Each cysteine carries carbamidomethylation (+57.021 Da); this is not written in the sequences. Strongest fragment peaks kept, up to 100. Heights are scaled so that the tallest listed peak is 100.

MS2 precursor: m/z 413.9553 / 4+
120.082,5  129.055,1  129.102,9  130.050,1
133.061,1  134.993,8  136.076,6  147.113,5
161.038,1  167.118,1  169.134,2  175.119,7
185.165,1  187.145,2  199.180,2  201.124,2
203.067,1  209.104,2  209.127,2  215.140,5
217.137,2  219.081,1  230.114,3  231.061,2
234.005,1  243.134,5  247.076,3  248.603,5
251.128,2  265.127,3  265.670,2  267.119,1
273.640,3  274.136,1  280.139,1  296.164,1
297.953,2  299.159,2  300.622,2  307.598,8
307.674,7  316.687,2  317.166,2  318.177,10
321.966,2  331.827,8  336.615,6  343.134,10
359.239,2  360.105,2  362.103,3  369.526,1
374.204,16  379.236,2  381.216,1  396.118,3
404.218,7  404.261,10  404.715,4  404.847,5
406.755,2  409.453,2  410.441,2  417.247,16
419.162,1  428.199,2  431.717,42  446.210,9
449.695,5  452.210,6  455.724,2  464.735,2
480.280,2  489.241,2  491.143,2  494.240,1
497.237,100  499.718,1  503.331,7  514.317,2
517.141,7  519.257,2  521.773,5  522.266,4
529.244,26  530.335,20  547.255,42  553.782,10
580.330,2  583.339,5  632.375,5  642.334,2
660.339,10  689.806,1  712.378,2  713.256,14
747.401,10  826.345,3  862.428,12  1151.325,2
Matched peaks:
| m/z | ion |
|---|---|
| 175.119 | y1 |
| 404.261 | y3 |
| 503.331 | y4 |
| 632.375 | y5 |
| 316.687 | y5²⁺ |
| 747.401 | y6 |
| 374.204 | y6²⁺ |
| 862.428 | y7 |
| 431.717 | y7²⁺ |
| 497.237 | y8²⁺ |
| 331.827 | y8³⁺ |
| 553.782 | y9²⁺ |
| 369.526 | y9³⁺ |
| 317.166 | b3 |
| 446.210 | b4 |
| 547.255 | b5 |
| 660.339 | b6 |
| 428.199 | b4-H2O |
| 529.244 | b5-H2O |
| 265.127 | b5-H2O²⁺ |
| 642.334 | b6-H2O |
| 519.257 | a5 |
| 409.453 | parent-H2O⁴⁺ |
| 187.145 | int TI-CO |
| 201.124 | int VT |
| 203.067 | int DD-CO |
| 215.140 | int TI |
| 219.081 | int MD-CO |
| 231.061 | int DD |
| 247.076 | int MD |
| 360.105 | int DDE |
| 362.103 | int MDD |
| 419.162 | int GMET |
| 491.143 | int MDDE |
Call: KGMETIMDDEVTKR
Est. probability: 99%
PTMs: none
Protein's organism: Homo sapiens
Order not fixed by the main ion series: K1-M3, T12-K13

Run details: Taxonomy: Homo sapiens. The digesting enzyme was trypsin. The fragments were produced by HCD.